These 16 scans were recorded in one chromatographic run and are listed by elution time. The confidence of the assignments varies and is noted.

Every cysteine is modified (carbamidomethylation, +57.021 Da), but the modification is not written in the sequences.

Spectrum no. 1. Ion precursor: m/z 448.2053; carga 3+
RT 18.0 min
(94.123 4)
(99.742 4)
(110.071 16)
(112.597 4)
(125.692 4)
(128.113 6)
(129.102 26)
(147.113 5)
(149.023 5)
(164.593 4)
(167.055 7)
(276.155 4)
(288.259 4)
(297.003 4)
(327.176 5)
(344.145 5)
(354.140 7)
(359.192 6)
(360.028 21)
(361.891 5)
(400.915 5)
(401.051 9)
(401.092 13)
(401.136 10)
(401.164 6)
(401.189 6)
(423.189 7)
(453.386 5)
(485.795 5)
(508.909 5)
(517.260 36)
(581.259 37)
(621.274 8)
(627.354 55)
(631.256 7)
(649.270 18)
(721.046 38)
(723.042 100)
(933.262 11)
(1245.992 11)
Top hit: SHHTDAISAM[Oxidation]EK (probable, 90%)
Intensity explained: 33%
Neutral mass: 1341.594 Da
Peak assignments:
imm(H): 110.071
y1-H2O: 129.102
y1: 147.113
y2: 276.155
b3-H2O: 344.145
y3-CH4SO: 359.192
y3: 423.189
y5-CH4SO: 517.260
y5: 581.259
a6: 621.274
b6-H2O: 631.256
b6: 649.270

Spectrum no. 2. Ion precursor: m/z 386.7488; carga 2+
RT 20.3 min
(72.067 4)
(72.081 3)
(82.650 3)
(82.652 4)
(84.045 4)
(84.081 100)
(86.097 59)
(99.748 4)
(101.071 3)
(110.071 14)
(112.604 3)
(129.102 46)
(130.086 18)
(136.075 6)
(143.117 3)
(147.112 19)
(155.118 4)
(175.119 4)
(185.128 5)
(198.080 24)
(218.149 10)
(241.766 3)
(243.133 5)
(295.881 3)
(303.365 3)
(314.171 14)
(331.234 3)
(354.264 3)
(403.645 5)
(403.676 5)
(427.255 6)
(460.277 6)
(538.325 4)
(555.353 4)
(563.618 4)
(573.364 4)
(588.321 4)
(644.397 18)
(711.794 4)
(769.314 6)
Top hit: KAIEIAK (uncertain, 50%); alternatively KALEIAK (uncertain, 50%)
Neutral mass: 771.483 Da
Peak assignments, taking the likeliest candidate:
imm(E-H2O): 84.045
imm(K-NH3): 84.081
imm(L/I): 86.097
y1-H2O: 129.102
y1-NH3: 130.086
y1: 147.112
y2: 218.149
AIE internal: 314.171
y3: 331.234
AIEI internal: 427.255
y4: 460.277
b5-NH3: 538.325
b5: 555.353
y5: 573.364
y6: 644.397

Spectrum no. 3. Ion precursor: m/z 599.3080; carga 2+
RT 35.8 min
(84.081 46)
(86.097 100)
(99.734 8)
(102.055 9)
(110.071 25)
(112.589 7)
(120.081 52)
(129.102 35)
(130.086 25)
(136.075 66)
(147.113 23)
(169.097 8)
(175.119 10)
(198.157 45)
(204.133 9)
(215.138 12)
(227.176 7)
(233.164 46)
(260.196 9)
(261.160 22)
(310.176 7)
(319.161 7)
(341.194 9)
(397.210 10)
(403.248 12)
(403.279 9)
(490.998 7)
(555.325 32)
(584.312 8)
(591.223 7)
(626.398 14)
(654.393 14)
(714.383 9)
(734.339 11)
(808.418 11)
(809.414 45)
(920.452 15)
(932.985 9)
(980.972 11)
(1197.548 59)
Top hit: IFEPLPCHGK (secure, 98%)
Intensity explained: 47%
Neutral mass: 1196.601 Da
Peak assignments:
imm(K-NH3): 84.081
imm(L/I): 86.097
imm(E): 102.055
imm(H): 110.071
imm(F): 120.081
y1-H2O: 129.102
y1-NH3: 130.086
y1: 147.113
y2: 204.133
a2: 233.164
b2: 261.160
y3: 341.194
y7: 808.418

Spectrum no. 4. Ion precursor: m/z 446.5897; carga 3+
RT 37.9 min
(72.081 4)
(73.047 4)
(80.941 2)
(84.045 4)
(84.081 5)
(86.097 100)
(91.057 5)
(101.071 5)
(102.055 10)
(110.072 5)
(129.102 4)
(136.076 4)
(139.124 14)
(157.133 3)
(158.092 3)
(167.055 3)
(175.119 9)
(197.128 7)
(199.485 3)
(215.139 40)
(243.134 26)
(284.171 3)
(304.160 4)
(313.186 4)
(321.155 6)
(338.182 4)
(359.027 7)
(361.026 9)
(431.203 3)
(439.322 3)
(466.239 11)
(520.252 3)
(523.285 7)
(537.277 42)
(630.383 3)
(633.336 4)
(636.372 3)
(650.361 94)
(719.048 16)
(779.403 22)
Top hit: no confident match
Neutral mass: 1336.747 Da

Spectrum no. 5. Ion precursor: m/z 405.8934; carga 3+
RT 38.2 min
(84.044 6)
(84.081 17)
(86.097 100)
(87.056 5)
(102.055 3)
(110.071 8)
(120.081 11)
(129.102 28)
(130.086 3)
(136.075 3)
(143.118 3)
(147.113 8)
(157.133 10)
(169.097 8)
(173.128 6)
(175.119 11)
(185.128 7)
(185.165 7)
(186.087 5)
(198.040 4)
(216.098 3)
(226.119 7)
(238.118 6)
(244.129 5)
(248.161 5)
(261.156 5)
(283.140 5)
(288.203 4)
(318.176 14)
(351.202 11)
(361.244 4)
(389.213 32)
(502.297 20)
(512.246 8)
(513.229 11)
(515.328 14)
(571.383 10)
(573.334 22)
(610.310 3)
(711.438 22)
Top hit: ANTSGVIALAGNK (secure, 99%)
Intensity explained: 66%
Neutral mass: 1214.658 Da
Peak assignments:
imm(K-NH3): 84.081
imm(L/I): 86.097
imm(N): 87.056
y1-H2O: 129.102
y1-NH3: 130.086
y1: 147.113
IA-CO internal: 157.133
IA internal: 185.128
b2: 186.087
NT internal: 216.098
y2-NH3: 244.129
y2: 261.156
y3: 318.176
y4: 389.213
y5: 502.297
b6-H2O: 512.246
b6-NH3: 513.229
y6: 573.334

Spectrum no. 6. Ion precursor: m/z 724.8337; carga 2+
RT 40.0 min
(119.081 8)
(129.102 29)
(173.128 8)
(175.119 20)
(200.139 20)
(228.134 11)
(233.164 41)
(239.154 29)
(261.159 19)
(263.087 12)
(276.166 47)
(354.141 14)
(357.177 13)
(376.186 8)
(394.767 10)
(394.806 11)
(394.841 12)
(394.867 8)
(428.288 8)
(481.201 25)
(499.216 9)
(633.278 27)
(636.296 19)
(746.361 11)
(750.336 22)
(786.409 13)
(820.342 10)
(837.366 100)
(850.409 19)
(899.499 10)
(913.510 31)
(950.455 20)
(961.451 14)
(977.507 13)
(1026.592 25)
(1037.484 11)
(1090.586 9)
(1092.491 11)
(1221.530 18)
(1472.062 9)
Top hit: NIEMSQISPNCR (secure, 99%)
Intensity explained: 19%
Neutral mass: 1447.653 Da
Peak assignments:
y1: 175.119
a2: 200.139
b2: 228.134
b3: 357.177
y5: 633.278
y6: 746.361
y8: 961.451
y9: 1092.491
y10: 1221.530

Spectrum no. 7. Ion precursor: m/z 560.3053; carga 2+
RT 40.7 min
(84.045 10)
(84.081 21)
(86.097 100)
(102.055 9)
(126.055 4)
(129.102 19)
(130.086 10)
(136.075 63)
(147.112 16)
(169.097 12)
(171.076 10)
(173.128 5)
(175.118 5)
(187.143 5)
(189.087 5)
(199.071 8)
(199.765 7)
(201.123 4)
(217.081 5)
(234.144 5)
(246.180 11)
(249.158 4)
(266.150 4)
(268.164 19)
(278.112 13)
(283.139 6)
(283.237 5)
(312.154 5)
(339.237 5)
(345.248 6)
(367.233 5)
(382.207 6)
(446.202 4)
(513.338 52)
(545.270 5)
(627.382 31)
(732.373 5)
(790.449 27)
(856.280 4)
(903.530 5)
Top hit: ESLYNPAVVK (secure, 99%)
Intensity explained: 88%
Neutral mass: 1118.596 Da
Peak assignments:
imm(E-H2O): 84.045
imm(K-NH3): 84.081
imm(L/I): 86.097
a1: 102.055
y1-H2O: 129.102
y1-NH3: 130.086
imm(Y): 136.075
y1: 147.112
PA internal: 169.097
SL-CO internal: 173.128
a2: 189.087
b2-H2O: 199.071
SL internal: 201.123
b2: 217.081
y2: 246.180
PAV internal: 268.164
YN internal: 278.112
NPA internal: 283.139
b3-H2O: 312.154
y3: 345.248
PAVV internal: 367.233
NPAV internal: 382.207
YNPA internal: 446.202
y5: 513.338
y6: 627.382
y7: 790.449
y8: 903.530

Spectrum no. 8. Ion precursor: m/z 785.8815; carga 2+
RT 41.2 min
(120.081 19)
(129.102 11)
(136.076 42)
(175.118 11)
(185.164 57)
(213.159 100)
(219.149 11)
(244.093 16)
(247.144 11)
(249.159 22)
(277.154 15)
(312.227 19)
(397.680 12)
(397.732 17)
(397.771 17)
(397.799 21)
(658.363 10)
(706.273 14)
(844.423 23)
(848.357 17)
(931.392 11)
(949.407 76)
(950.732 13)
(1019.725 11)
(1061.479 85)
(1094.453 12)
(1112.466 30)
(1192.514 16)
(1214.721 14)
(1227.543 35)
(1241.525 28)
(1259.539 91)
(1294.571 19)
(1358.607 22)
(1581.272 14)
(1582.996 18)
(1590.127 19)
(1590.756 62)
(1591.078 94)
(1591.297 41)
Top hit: VLVFYTDCTHTSK (probable, 90%)
Intensity explained: 47%
Neutral mass: 1569.748 Da
Peak assignments:
imm(F): 120.081
y1-H2O: 129.102
imm(Y): 136.076
a2: 185.164
b2: 213.159
VF-CO internal: 219.149
VF internal: 247.144
b3: 312.227
y7: 848.357
y8-H2O: 931.392
y8: 949.407
y9-H2O: 1094.453
y9: 1112.466
y10-H2O: 1241.525
y10: 1259.539
y11: 1358.607

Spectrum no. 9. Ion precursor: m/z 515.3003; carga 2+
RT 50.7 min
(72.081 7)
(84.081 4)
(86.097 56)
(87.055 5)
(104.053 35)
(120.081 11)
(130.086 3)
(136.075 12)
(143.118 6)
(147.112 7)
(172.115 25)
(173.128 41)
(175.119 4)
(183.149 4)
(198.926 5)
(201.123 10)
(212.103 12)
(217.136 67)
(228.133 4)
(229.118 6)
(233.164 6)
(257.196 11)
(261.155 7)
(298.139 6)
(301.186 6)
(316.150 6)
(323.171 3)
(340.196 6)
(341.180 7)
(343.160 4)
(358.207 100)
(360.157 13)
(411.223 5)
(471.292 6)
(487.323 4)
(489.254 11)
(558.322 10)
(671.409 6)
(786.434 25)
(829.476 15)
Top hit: SINDINLLK (probable, 90%)
Intensity explained: 27%
Neutral mass: 1028.586 Da
Peak assignments:
imm(K-NH3): 84.081
imm(L/I): 86.097
imm(N): 87.055
y1-NH3: 130.086
y1: 147.112
a2: 173.128
b2: 201.123
b3-NH3: 298.139
IND internal: 343.160
y4: 487.323
y7: 829.476
Likely co-fragmented peptide: MLDISIPNK, charge 2, m/z 515.78; its peaks: y2 261.155, y3 358.207, b3 360.157, y4 471.292, y5 558.322, y6 671.409, y7 786.434

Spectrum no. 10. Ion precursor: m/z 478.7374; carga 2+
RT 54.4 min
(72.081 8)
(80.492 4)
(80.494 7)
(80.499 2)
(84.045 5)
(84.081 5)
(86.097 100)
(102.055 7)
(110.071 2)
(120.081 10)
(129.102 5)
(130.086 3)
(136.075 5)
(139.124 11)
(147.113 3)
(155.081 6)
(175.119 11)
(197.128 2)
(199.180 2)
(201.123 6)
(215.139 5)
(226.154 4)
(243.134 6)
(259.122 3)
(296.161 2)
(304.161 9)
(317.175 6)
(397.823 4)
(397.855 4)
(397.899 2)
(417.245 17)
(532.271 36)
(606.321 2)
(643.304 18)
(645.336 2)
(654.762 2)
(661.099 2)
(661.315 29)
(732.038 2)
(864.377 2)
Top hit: [Gln->pyro-Glu]-QALEDLER (secure, 99%)
Intensity explained: 70%
Neutral mass: 955.460 Da
Peak assignments:
a1: 84.045
imm(L/I): 86.097
imm(E): 102.055
a2: 155.081
y1: 175.119
LE-CO internal: 215.139
LE internal: 243.134
b3: 296.161
y2: 304.161
y3: 417.245
y4: 532.271
y5-H2O: 643.304
y5: 661.315

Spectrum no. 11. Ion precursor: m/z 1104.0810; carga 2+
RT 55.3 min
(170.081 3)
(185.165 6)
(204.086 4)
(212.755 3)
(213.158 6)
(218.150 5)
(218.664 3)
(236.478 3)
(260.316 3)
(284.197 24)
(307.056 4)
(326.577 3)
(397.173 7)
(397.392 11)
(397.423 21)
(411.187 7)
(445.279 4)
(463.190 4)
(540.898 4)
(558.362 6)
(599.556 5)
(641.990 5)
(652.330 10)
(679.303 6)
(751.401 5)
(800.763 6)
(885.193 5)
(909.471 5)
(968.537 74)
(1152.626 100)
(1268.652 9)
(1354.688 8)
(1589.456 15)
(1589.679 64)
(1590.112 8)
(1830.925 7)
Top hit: VIAVNEGGLSDPSPPTDLQVAK (probable, 90%)
Intensity explained: 55%
Neutral mass: 2206.147 Da
Peak assignments:
a2: 185.165
b2: 213.158
y2: 218.150
b3: 284.197
DPSP internal: 397.173
PPTD internal: 411.187
y4: 445.279
y5: 558.362
PPTDLQ internal: 652.330
y9: 968.537
y11: 1152.626
y13: 1354.688

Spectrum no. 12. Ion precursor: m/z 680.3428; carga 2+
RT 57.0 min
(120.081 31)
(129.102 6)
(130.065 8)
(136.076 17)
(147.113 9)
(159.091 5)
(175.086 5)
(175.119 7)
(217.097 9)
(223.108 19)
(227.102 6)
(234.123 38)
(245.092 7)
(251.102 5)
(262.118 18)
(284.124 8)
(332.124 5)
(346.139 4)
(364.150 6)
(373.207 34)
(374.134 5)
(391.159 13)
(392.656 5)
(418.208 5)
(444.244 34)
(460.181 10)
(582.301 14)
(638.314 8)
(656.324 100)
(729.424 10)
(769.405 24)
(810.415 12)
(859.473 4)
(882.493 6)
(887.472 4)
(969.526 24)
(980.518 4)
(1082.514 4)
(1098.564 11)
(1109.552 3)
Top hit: NFESLIPDAPEK (secure, 99%)
Intensity explained: 74%
Neutral mass: 1358.671 Da
Peak assignments:
imm(F): 120.081
y1-H2O: 129.102
y1: 147.113
PE internal: 227.102
a2: 234.123
b2-NH3: 245.092
b2: 262.118
PDA internal: 284.124
FES-H2O internal: 346.139
FES internal: 364.150
y3: 373.207
b3-NH3: 374.134
b3: 391.159
y4: 444.244
b4-H2O: 460.181
y6-H2O: 638.314
y6: 656.324
y7: 769.405
y8: 882.493
y9: 969.526
y10: 1098.564

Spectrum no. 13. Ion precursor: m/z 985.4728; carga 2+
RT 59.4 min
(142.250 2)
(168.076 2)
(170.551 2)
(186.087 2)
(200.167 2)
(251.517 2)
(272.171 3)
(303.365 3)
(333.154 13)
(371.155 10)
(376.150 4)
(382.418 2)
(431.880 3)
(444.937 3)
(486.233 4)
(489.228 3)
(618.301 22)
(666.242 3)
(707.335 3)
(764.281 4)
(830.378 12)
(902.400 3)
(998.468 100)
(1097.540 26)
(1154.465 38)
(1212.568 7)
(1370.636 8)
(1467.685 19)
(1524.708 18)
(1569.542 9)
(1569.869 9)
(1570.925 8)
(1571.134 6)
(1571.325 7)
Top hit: QGFLGPGTDVPAPDMGTGPR (secure, 99%)
Intensity explained: 68%
Neutral mass: 1968.931 Da
Peak assignments:
b2-H2O: 168.076
b2: 186.087
y2: 272.171
b3: 333.154
PGTD internal: 371.155
b5-NH3: 486.233
y6: 618.301
y8: 830.378
y10: 998.468
y11: 1097.540
y12: 1212.568
y14: 1370.636
y15: 1467.685
y16: 1524.708

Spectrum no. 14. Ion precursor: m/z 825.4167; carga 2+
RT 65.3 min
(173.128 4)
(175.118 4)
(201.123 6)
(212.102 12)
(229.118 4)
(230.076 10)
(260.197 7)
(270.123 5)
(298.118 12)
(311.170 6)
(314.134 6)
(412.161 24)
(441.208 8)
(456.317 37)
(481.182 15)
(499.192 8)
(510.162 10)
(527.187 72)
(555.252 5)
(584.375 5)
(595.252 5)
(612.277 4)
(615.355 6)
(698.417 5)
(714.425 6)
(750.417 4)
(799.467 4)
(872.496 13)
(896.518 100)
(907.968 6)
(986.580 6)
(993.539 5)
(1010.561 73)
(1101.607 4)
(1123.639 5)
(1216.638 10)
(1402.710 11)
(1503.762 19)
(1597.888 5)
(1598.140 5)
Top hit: [Gln->pyro-Glu]-QWNDINPTNQPVIK (secure, 99%)
Intensity explained: 74%
Neutral mass: 1648.819 Da
Peak assignments:
DI-CO internal: 201.123
NP internal: 212.102
DI internal: 229.118
ND internal: 230.076
y2: 260.197
a2: 270.123
b2: 298.118
b3: 412.161
PTNQ internal: 441.208
y4: 456.317
a4: 499.192
b4-NH3: 510.162
b4: 527.187
y5: 584.375
y6: 698.417
y7: 799.467
y8: 896.518
y9-NH3: 993.539
y9: 1010.561
y10: 1123.639

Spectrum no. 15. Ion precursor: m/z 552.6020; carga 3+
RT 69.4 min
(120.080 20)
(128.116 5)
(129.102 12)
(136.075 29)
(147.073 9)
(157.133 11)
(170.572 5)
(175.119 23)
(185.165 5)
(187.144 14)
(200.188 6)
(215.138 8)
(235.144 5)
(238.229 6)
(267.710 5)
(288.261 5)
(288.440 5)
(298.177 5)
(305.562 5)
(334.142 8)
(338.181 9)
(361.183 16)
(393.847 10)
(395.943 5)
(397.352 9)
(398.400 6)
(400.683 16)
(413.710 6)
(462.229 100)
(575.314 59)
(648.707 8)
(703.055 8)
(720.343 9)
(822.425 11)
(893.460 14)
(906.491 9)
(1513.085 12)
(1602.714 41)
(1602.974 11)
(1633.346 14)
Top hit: TLTCYVDDLITGER (probable, 90%)
Intensity explained: 47%
Neutral mass: 1654.784 Da
Peak assignments:
imm(Y): 136.075
y1: 175.119
a2: 187.144
b2: 215.138
b3-H2O: 298.177
y3: 361.183
y4: 462.229
y5: 575.314
b6-H2O: 720.343

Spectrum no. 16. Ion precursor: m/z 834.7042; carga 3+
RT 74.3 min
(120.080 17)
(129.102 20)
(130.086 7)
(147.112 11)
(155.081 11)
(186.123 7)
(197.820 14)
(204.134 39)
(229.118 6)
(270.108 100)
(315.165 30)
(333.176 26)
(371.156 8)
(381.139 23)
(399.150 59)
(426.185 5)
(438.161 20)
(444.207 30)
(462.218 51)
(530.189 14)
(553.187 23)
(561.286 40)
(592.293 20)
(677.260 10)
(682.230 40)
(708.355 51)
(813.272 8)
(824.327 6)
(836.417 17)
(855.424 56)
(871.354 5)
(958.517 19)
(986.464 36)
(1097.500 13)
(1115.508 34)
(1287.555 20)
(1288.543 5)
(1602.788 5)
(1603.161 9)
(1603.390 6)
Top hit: CHTMSESHHRQM[Oxidation]KLFAEDGGK (favoured, 80%); alternatively CHTM[Oxidation]SESHHRQMKLFAEDGGK (outside chance, 5%)
Neutral mass: 2501.091 Da
Peak assignments, taking the likeliest candidate:
imm(F): 120.080
y1-H2O: 129.102
y1-NH3: 130.086
y1: 147.112
y2-H2O: 186.123
y2: 204.134
a3: 371.156
b3-H2O: 381.139
b3: 399.150
b4: 530.189
y8: 836.417

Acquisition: The biological source of the sample is Schistosoma mansoni. Digest: trypsin. The experiment used Q Exactive HF as its mass spectrometer.